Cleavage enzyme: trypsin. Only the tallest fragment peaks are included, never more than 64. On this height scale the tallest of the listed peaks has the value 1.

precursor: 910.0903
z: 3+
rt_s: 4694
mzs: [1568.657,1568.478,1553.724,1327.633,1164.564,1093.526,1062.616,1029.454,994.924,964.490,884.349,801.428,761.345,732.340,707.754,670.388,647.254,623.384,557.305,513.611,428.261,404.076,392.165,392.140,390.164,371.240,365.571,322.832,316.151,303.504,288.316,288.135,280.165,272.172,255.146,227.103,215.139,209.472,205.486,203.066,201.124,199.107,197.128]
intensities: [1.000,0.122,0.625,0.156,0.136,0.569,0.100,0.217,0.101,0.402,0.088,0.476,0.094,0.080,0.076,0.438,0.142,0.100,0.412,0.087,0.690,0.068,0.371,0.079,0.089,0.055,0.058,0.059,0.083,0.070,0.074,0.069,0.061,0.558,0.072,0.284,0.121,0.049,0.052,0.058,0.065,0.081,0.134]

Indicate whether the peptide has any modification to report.
Nope.

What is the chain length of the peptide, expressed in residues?
A total of 23 residues.

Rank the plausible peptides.
SDISDEITWQPEYAEYMIEGVPR (confidence 99%)

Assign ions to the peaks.
272.172 (y2); 371.240 (y3); 428.261 (y4); 557.305 (y5); 670.388 (y6); 801.428 (y7); 964.490 (y8); 1093.526 (y9); 1164.564 (y10); 1327.633 (y11); 1553.724 (y13); 203.066 (b2); 316.151 (b3); 647.254 (b6); 255.146 (y2-NH3); 1029.454 (b9-H2O); 197.128 (int(VP)); 199.107 (int(PE-CO)); 201.124 (int(IS)); 215.139 (int(IT)); 227.103 (int(PE)); 288.135 (int(TW)); 390.164 (int(PEY))